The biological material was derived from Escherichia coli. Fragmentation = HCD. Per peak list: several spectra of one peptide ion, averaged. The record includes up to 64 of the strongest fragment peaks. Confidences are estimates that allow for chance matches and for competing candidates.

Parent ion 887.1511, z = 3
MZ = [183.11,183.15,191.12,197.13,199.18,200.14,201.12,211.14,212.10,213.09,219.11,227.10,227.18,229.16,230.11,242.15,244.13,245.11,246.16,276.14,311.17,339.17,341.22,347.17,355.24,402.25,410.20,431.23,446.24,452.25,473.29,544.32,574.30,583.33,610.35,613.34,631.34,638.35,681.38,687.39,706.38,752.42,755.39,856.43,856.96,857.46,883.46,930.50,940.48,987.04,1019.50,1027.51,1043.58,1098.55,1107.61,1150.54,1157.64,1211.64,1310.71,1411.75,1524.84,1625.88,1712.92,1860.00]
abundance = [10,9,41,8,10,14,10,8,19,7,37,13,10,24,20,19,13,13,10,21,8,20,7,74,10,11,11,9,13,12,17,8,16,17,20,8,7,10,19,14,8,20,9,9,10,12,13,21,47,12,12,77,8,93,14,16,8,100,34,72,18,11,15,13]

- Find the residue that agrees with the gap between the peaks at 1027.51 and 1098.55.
  The difference is 71.04, which corresponds to alanine (A), residue mass 71.04.

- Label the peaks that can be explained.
  246.16 [y2+], 402.25 [y4+], 473.29 [y5+], 610.35 [y6+], 681.38 [y7+], 752.42 [y8+], 883.46 [y9+], 940.48 [y10+], 1027.51 [y11+], 1098.55 [y12+], 1211.64 [y13+], 1310.71 [y14+], 1411.75 [y15+], 706.38 [y15++], 1524.84 [y16+], 1625.88 [y17+], 1712.92 [y18+], 856.96 [y18++], 1860.00 [y19+], 930.50 [y19++], 987.04 [y20++], 1043.58 [y21++], 1107.61 [y23++], 219.11 [b2+], 347.17 [b3+], 446.24 [b4+], 574.30 [b6+], 687.39 [b7+], 191.12 [a2+], 183.11 [int. TV-H2O], 199.18 [int. LI-CO], 201.12 [int. TV], 227.18 [int. LI], 242.15 [int. GAL], 276.14 [int. FQ], 341.22 [int. VGAL], 355.24 [int. GALI], 857.46 [y18++ iso1]

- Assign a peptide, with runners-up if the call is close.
  AFQVGALIFSTITVLASGMAAHAGVAR - secure